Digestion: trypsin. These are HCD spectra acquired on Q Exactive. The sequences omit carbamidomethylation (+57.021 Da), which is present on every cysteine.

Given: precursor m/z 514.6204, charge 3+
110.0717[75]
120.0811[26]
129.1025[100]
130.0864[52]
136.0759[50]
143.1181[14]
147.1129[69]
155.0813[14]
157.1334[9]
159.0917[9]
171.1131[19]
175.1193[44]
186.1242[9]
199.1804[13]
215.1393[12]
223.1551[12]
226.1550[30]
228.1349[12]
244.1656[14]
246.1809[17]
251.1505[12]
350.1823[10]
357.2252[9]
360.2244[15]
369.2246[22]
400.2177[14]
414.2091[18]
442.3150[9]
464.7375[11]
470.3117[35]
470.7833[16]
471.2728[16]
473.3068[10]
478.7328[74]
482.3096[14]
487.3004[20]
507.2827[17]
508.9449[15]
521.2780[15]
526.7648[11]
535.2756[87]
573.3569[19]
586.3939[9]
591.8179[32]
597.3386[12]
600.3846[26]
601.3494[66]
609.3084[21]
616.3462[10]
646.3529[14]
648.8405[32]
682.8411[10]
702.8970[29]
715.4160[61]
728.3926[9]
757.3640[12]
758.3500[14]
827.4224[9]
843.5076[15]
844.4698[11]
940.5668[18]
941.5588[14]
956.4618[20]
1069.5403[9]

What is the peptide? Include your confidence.
HLREYQELLNVK
P(correct): 99%
Also possible: none

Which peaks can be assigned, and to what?
ion	m/z
imm H	110.0717
y(1)-H2O	129.1025
y(1)-NH3	130.0864
imm Y	136.0759
y(1)	147.1129
a(2)	223.1551
int. LN	228.1349
y(2)	246.1809
b(2)	251.1505
b(5)^2	350.1823
y(3)	360.2244
b(6)^2	414.2091
y(4)	473.3068
b(7)^2	478.7328
parent-NH3^3	508.9449
b(8)-NH3^2	526.7648
b(8)^2	535.2756
y(5)	586.3939
b(9)^2	591.8179
y(10)^2	646.3529
b(10)^2	648.8405
y(11)^2	702.8970
b(6)	827.4224
b(7)	956.4618
b(8)	1069.5403
Likely interfering peptide: RVTIMPKDIQLAR/3 at m/z 514.31, with y(1) 175.1193, b(3) 357.2252, b(4) 470.3117, y(4) 487.3004, y(5) 600.3846, b(5) 601.3494, y(7) 843.5076